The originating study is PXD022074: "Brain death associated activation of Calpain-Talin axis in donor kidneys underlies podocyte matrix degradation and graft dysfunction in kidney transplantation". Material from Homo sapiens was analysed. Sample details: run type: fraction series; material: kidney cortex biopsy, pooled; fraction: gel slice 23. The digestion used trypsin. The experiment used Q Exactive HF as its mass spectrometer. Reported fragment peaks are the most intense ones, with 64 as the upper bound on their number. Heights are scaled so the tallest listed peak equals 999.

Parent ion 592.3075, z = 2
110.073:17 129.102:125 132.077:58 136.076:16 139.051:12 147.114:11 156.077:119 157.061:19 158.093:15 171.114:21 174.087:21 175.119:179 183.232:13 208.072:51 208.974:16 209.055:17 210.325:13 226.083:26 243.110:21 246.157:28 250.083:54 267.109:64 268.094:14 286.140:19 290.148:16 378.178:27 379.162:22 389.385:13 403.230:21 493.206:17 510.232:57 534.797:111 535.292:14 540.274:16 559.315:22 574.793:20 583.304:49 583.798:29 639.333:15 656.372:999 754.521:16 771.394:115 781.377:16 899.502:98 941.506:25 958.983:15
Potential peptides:
* (+42.01)-NQKDPGVLDR, probability 80%
* NQK(+42.01)DPGVLDR, probability 5%
Protein match: Protein S100-A11 (S100A11, P31949); Protein positions: 53-62; Precursor neutral mass: 1182.600 Da
Peak identities for the first candidate:
y6 656.372
y1 175.119
y7 771.394
y8 899.502
b2-H2O 267.109
b4-H2O 510.232
p-H2O(2+) 583.304
p-NH3(2+) 583.798
y5 559.315
y3 403.230
b1 157.061
y2 290.148
b7 781.377
y1-NH3 158.093
b2-NH3 268.094